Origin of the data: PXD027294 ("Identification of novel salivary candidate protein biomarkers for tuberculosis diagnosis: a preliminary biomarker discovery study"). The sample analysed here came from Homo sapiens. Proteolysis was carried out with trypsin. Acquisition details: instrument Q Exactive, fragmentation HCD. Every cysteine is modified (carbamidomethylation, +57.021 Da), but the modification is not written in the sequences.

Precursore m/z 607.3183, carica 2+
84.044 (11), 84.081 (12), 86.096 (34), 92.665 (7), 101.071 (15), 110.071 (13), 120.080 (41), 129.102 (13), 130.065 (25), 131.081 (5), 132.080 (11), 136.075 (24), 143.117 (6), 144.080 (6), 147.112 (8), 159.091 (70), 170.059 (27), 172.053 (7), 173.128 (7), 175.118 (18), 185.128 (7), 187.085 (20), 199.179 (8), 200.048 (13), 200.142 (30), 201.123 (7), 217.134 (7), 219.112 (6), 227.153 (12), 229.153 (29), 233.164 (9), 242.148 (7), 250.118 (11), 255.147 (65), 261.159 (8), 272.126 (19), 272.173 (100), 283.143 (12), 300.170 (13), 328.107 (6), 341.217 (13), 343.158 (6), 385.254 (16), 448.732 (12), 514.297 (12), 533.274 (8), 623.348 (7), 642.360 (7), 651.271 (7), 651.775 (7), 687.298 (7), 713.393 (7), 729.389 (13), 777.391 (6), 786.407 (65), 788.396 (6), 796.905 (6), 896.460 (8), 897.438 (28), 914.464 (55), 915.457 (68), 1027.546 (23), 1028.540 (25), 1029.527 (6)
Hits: {"WLQGSQELPR": "near certain"}
Precursor error: -2.5 ppm; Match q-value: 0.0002; Observed mass: 1212.622 Da; Stretches of unproven order: none
Fragment annotation:
| m/z | ion |
|---|---|
| 84.044 | imm(E-H2O) |
| 86.096 | imm(L/I) |
| 101.071 | imm(Q) |
| 159.091 | imm(W) |
| 175.118 | y1 |
| 242.148 | int LQ |
| 255.147 | y2-NH3 |
| 272.173 | y2 |
| 300.170 | b2 |
| 385.254 | y3 |
| 448.732 | y8-H2O^2 |
| 514.297 | y4 |
| 642.360 | y5 |
| 729.389 | y6 |
| 786.407 | y7 |
| 896.460 | y8-H2O |
| 897.438 | y8-NH3 |
| 914.464 | y8 |
| 1027.546 | y9 |